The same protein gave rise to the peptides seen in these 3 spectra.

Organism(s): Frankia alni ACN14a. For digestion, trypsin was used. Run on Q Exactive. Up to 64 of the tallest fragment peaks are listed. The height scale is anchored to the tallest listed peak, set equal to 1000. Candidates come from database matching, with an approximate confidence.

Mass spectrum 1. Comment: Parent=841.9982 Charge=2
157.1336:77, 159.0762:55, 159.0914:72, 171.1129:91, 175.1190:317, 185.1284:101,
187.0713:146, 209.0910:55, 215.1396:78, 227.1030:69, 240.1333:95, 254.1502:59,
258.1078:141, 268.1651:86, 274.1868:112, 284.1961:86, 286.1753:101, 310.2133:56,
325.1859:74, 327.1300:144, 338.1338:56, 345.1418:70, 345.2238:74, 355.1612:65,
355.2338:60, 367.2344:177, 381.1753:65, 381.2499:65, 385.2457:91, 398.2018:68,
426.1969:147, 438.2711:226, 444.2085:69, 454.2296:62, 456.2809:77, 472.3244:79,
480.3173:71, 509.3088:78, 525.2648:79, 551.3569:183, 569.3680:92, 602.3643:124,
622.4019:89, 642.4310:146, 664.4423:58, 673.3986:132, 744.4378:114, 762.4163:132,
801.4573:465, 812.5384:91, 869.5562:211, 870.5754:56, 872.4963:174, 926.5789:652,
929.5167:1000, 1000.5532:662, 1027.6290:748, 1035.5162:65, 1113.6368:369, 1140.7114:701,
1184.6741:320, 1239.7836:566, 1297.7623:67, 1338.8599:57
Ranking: {"GEASVVLTGGGIGIALLR": "fairly confident, 90%"}
Marked peaks: internal IA-CO = 157.13; a2 = 159.08; y1 = 175.12; internal IA = 185.13; b2 = 187.07; internal LT = 215.14; b3 = 258.11; internal SVV-H2O = 268.17; internal SVV = 286.18; b4-H2O = 327.13; b4 = 345.14; internal IGIA = 355.23; b5-H2O = 426.20; b5 = 444.21; y4 = 472.32; b6-H2O = 525.26; y6 = 642.43; y8 = 812.54; y9 = 869.56; y10 = 926.58; y11 = 1027.63; y12 = 1140.71; y13 = 1239.78; y14 = 1338.86
Probably mixed in: GLLTLALAGAGAAGTVAVR [z=2] - b2 = 171.11; y2 = 274.19; b3 = 284.20; y3 = 345.22; b4 = 385.25; b6 = 569.37; y6 = 602.36; y7 = 673.40; y8 = 744.44; y9 = 801.46; y10 = 872.50; y11 = 929.52; y12 = 1000.55; y13 = 1113.64; y14 = 1184.67; y15 = 1297.76

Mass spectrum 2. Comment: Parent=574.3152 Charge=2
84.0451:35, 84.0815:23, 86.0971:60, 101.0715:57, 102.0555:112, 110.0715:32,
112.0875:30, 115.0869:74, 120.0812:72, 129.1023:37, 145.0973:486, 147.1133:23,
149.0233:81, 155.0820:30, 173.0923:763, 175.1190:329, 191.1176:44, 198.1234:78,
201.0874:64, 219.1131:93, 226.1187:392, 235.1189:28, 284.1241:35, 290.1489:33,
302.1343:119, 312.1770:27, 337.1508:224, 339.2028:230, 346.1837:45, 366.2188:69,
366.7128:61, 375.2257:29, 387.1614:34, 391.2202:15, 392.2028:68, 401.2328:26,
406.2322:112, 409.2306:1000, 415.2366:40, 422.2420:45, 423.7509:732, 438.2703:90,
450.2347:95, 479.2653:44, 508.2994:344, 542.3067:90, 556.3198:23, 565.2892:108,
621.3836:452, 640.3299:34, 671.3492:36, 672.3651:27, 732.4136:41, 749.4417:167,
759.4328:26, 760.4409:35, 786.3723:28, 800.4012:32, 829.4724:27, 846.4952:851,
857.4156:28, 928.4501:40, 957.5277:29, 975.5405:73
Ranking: {"TAEPQLVPHR": "confident, 99%"}
Marked peaks: Imm-E-H2O = 84.05; Imm-L/I = 86.10; Imm-Q = 101.07; Imm-E = 102.06; Imm-H = 110.07; Imm-R-NH3 = 112.09; a2 = 145.10; b2-H2O = 155.08; b2 = 173.09; y1 = 175.12; internal PQ-CO = 198.12; internal AE = 201.09; internal PQ = 226.12; internal PH = 235.12; b3-H2O = 284.12; b3 = 302.13; y2 = 312.18; internal PQL = 339.20; y6-NH3^2 = 366.71; y6^2 = 375.23; y3-H2O = 391.22; y3-NH3 = 392.20; y3 = 409.23; y7-NH3^2 = 415.24; y7^2 = 423.75; internal PQLV = 438.27; y8-H2O^2 = 479.27; y4 = 508.30; y5 = 621.38; b6 = 640.33; y6-NH3 = 732.41; y6 = 749.44; y7-NH3 = 829.47; y7 = 846.50; y8-H2O = 957.53; y8 = 975.54

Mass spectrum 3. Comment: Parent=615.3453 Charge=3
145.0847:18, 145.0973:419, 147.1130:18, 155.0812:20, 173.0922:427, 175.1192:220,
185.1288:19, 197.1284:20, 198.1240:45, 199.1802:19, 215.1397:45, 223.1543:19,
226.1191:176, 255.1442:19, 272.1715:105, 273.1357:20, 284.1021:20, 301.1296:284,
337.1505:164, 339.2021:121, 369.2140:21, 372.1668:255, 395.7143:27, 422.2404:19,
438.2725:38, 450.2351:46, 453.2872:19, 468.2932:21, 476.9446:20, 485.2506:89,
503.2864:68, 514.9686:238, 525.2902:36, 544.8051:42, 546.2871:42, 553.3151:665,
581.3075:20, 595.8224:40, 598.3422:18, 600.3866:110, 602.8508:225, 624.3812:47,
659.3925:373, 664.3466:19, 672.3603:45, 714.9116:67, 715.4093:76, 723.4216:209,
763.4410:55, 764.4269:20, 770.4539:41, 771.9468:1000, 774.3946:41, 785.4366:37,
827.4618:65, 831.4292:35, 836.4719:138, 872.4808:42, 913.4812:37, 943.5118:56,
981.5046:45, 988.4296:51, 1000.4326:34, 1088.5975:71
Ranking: {"TAEPQLVPHRDAGLLAR": "confident, 99%"}
Marked peaks: a2 = 145.10; b2-H2O = 155.08; b2 = 173.09; y1 = 175.12; internal LA = 185.13; internal VP = 197.13; internal PQ-CO = 198.12; internal PQ = 226.12; internal PQL = 339.20; internal PQLV = 438.27; y14^3 = 514.97; y10-NH3^2 = 544.81; y10^2 = 553.32; y6 = 600.39; y11^2 = 602.85; y12^2 = 659.39; y13-NH3^2 = 714.91; y7 = 715.41; y13^2 = 723.42; y14-NH3^2 = 763.44; y14^2 = 771.95; y15-H2O^2 = 827.46; y15^2 = 836.47; y10-NH3 = 1088.60

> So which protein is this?
6-phosphogluconolactonase (devB, Q0RH15).

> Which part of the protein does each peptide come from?
TAEPQLVPHR (2-11), TAEPQLVPHRDAGLLAR (2-18), GEASVVLTGGGIGIALLR (36-53).

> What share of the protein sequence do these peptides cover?
They cover 13% of the protein, 35 of its 266 residues.